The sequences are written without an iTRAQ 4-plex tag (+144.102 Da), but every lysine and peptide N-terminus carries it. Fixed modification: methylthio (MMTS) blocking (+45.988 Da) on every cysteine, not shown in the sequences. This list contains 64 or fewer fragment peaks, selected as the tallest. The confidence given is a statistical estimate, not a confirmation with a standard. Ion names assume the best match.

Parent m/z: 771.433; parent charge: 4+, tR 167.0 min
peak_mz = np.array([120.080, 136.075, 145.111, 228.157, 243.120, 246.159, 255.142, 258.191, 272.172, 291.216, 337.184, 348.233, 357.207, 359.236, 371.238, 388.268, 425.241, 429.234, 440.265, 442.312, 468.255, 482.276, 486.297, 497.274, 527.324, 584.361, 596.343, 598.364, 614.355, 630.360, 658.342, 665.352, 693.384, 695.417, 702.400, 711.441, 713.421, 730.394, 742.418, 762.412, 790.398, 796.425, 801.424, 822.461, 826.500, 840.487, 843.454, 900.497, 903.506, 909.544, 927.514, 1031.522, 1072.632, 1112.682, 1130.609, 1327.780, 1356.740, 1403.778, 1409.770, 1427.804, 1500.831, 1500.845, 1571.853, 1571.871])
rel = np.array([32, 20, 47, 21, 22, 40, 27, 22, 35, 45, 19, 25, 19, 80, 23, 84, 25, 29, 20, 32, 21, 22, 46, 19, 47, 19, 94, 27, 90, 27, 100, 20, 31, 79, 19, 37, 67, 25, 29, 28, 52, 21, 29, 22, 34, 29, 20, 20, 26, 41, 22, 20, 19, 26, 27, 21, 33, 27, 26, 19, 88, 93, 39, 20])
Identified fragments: 272.17 is y2 +PR | 371.24 is y3 +V | 598.36 is y5 +IN | 711.44 is y6 +I | 840.49 is y7 +E | 1112.68 is y8 +K | 1403.78 is y11 +GSF | 702.40 is y11 2+ | 1500.85 is y12 +P | 1571.87 is y13 +A | 843.45 is y14 2+ +N | 246.16 is b1 +T | 359.24 is b2 +I | 527.32 is b4 +PA | 614.36 is b5 +S | 713.42 is b6 +V | 826.50 is b7 +L | 1356.74 is b23 2+ | 255.14 is y2-NH3 | 468.26 is y4-NH3 | 822.46 is y7-H2O | 693.38 is y11-H2O 2+ | 742.42 is y12-NH3 2+ | 596.34 is b5-H2O | 695.42 is b6-H2O | 909.54 is b8-H2O | 120.08 is imm F
Matches:
* TIPASVLTLEDLNAPGSFKEIINVPR [very high, 99%]
PTMs: only the fixed ones
Formula: C134[13C]6H232N34[15N]2O41
Calculated mass: 3081.7318 Da
Share of listed intensity explained: 49%
Order not shown by the fragments: P3-A4, T8-L12, G16-F18, I22-N23, P25-R26

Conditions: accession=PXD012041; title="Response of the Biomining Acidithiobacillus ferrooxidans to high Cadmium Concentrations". The specimen is from Acidithiobacillus ferrooxidans ATCC 53993. Recorded for this sample: strain: ATCC 53993; material: cells; itraq mix: control (114), adapted to 100 mM CdSO4 (115), 60 min shock in 75 mM CdSO4 (116). Protease: trypsin. The spectra were recorded on TripleTOF 5600.